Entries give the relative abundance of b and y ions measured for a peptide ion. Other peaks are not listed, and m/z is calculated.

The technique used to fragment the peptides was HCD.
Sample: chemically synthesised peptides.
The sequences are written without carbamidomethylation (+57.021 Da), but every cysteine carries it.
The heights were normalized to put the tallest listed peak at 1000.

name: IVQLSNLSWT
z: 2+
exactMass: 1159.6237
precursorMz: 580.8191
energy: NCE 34
x: [120.066, 213.160, 306.145, 341.218, 454.302, 541.334, 655.377, 768.461, 855.493]
y: [782, 454, 585, 1000, 257, 129, 212, 216, 103]
ann: ["y1", "b2", "y2", "b3", "b4", "b5", "b6", "b7", "b8"]

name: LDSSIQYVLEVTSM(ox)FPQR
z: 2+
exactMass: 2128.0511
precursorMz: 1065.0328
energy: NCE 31
x: [175.119, 400.230, 403.182, 547.299, 694.334, 781.366, 807.388, 807.403, 882.414, 981.482, 1110.525, 1223.609, 1322.677, 1485.741]
y: [477, 564, 220, 414, 273, 478, 237, 237, 569, 578, 714, 1000, 597, 549]
ann: ["y1", "y3", "b4", "y4", "y5", "y6", "b7", "y13++", "y7", "y8", "y9", "y10", "y11", "y12"]

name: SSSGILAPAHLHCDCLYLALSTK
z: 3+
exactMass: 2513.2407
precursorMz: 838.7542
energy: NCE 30
x: [147.113, 175.071, 248.160, 319.125, 335.193, 432.209, 448.277, 519.314, 616.330, 865.921, 901.440, 949.966, 985.485, 1042.027, 1098.569, 1127.080, 1343.633, 1480.692]
y: [270, 143, 164, 281, 265, 234, 221, 175, 114, 185, 128, 1000, 832, 644, 128, 175, 129, 191]
ann: ["y1", "b2", "y2", "b4", "y3", "b5", "y4", "y5", "b7", "y14++", "y15++", "y16++", "y17++", "y18++", "y19++", "y20++", "y11", "y12"]

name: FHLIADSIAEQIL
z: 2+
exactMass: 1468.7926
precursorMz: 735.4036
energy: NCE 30
x: [132.102, 245.186, 285.135, 373.245, 392.703, 398.219, 449.245, 484.764, 502.287, 511.303, 549.285, 582.340, 613.314, 669.856, 697.367, 784.399, 897.483, 968.520, 1097.563, 1225.621]
y: [212, 568, 364, 88, 50, 519, 252, 520, 23, 239, 315, 250, 60, 62, 304, 724, 777, 1000, 612, 840]
ann: ["y1", "y2", "b2", "y3", "b7++", "b3", "b8++", "b9++", "y4", "b4", "b10++", "b5", "b11++", "b12++", "b6", "b7", "b8", "b9", "b10", "b11"]

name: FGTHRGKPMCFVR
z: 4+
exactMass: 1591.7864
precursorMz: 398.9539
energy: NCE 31
x: [175.119, 205.097, 274.187, 291.147, 338.176, 384.204, 405.193, 421.256, 429.890, 441.241, 463.573, 482.580, 497.752, 575.802, 581.286, 586.776, 644.332, 712.327, 809.380]
y: [416, 56, 78, 21, 26, 27, 260, 171, 102, 68, 176, 1000, 38, 38, 384, 25, 158, 184, 207]
ann: ["y1", "b2", "y2", "y4++", "b9+++", "y9+++", "y6++", "y3", "y10+++", "b8++", "y11+++", "y12+++", "y8++", "y9++", "y4", "b10++", "y10++", "y5", "y6"]

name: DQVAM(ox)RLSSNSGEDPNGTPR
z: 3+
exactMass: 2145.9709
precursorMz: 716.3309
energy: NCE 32
x: [175.119, 244.093, 272.172, 321.172, 343.161, 378.685, 414.198, 430.241, 459.229, 544.284, 641.337, 756.363, 793.880, 830.419, 867.397, 885.406, 902.916, 917.451, 942.428, 952.450, 1004.483, 1029.460, 1118.526, 1506.649]
y: [53, 845, 130, 271, 151, 36, 30, 101, 31, 71, 1000, 254, 47, 74, 73, 101, 389, 62, 220, 312, 55, 142, 40, 45]
ann: ["y1", "b2", "y2", "y6++", "b3", "y7++", "b4", "y4", "b8++", "y5", "y6", "y7", "y15++", "b7", "y16++", "y8", "y17++", "b8", "y9", "y18++", "b9", "y10", "b10", "b14"]

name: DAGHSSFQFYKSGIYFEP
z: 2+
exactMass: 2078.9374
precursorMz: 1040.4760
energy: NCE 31
x: [116.071, 381.152, 468.184, 555.216, 678.304, 702.284, 706.815, 763.357, 830.343, 977.411, 982.944, 982.963, 1140.474]
y: [416, 771, 592, 224, 186, 387, 370, 171, 737, 775, 336, 336, 1000]
ann: ["y1", "b4", "b5", "b6", "b12++", "b7", "b13++", "b14++", "b8", "b9", "b17++", "y17++", "b10"]

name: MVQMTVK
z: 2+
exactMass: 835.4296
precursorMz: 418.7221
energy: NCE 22
x: [147.113, 231.116, 246.181, 303.668, 347.229, 353.202, 359.175, 478.269, 606.328, 705.396]
y: [56, 312, 16, 32, 45, 43, 52, 134, 1000, 461]
ann: ["y1", "b2", "y2", "y5++", "y3", "y6++", "b3", "y4", "y5", "y6"]

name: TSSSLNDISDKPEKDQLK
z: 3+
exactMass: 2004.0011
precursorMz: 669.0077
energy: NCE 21
x: [147.113, 189.087, 276.119, 363.151, 388.255, 429.240, 476.235, 493.287, 550.801, 590.278, 594.317, 650.859, 705.305, 708.372, 765.394, 809.384, 821.936, 857.473, 865.452, 908.968, 929.955, 952.484, 1020.448]
y: [23, 443, 22, 31, 24, 17, 33, 106, 18, 11, 61, 68, 16, 88, 301, 43, 172, 31, 269, 1000, 20, 127, 14]
ann: ["y1", "b2", "b3", "b4", "y3", "y7++", "b5", "y8++", "y9++", "b6", "y10++", "y11++", "b7", "y12++", "y13++", "b15++", "y14++", "y7", "y15++", "y16++", "b17++", "y17++", "b10"]

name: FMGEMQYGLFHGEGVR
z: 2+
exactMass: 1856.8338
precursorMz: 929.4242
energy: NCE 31
x: [175.119, 279.116, 331.209, 336.138, 460.251, 465.180, 517.273, 567.788, 596.221, 631.817, 654.332, 697.338, 724.279, 761.859, 790.370, 801.400, 855.890, 887.343, 914.484, 971.506, 1057.448, 1134.569, 1262.628, 1393.668, 1579.732]
y: [114, 178, 255, 152, 33, 161, 463, 39, 64, 33, 383, 185, 40, 28, 232, 480, 121, 28, 177, 1000, 28, 786, 379, 276, 167]
ann: ["y1", "b2", "y3", "b3", "y4", "b4", "y5", "y10++", "b5", "y11++", "y6", "y12++", "b6", "y13++", "y14++", "y7", "y15++", "b7", "y8", "y9", "b9", "y10", "y11", "y12", "y14"]